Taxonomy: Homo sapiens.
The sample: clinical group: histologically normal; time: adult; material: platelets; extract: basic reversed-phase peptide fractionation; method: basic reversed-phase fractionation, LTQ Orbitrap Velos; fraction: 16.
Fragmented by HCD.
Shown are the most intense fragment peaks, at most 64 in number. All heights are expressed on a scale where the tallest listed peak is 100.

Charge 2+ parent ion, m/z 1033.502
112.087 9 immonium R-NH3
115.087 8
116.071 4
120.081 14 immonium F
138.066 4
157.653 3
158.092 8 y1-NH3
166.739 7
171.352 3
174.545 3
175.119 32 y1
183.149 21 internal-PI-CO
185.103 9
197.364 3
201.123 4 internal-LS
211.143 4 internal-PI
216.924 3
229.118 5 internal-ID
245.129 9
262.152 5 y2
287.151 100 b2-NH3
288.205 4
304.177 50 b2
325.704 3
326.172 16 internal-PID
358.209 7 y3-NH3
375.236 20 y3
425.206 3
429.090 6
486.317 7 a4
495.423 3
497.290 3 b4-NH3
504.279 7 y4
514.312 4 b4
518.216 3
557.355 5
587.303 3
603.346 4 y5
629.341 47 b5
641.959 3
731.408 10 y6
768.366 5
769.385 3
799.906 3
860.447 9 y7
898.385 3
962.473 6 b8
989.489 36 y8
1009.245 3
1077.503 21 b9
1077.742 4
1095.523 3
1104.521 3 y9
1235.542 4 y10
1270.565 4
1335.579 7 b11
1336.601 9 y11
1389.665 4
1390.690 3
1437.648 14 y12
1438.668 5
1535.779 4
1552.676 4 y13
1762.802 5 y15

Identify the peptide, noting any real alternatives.
FRPIDTTMDEEQVELSR
Confidence: very high, 99%

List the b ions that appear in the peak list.
b2, b4, b5, b8, b9 and b11.